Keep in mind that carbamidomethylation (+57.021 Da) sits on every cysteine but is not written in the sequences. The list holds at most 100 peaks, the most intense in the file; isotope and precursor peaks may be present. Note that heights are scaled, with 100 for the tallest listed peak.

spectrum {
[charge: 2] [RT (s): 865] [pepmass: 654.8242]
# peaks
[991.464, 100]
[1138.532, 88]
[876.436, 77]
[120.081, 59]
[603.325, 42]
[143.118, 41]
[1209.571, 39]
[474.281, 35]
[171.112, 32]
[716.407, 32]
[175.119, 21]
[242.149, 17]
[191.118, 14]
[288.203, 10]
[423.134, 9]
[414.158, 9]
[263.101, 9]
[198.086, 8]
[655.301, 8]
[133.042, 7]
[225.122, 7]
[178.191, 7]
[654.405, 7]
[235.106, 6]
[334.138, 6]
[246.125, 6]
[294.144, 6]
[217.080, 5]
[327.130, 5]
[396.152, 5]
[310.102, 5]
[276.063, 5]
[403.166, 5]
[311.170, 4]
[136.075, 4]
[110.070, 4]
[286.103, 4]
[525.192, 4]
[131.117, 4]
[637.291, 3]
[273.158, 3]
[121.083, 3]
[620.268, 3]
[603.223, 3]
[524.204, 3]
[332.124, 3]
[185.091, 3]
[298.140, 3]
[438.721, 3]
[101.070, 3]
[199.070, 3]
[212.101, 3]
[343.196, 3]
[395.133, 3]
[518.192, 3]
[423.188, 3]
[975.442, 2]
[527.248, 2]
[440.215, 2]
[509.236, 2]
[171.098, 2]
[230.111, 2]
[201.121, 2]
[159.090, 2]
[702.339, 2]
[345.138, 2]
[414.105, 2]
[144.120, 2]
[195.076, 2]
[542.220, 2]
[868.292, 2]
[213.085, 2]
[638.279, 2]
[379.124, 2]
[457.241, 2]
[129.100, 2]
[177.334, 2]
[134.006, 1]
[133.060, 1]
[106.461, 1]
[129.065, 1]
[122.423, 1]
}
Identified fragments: 175.12 (y1 +R); 288.20 (y2 +I); 474.28 (y3 +W); 603.33 (y4 +E); 716.41 (y5 +L); 876.44 (y6 +C); 438.72 (y6^2); 991.46 (y7 +D); 1138.53 (y8 +F); 1209.57 (y9 +A); 171.11 (b2 +VA); 143.12 (a2); 235.11 (int. FD-28); 263.10 (int. FD); 276.06 (int. DC); 334.14 (int. AFD); 403.17 (int. CLE); 423.13 (int. FDC); 518.19 (int. DCLE); 120.08 (immonium F); 133.04 (immonium C(cam)); 159.09 (immonium W); 121.08 (immonium F iso1); 144.12 (a2 iso1)
Putative IDs:
* VAFDCLEWIR - firm, 99%
PTMs: only the fixed ones | Chemical formula: C60H89N15O16S | Calculated mass: 1307.6332 Da | Bond coverage: 9 of 9 | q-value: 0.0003 | Neutral mass: 1307.634 Da | Residues whose order the peaks leave open: none

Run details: Digestion was done with trypsin. The instrument used was Orbitrap Fusion Lumos.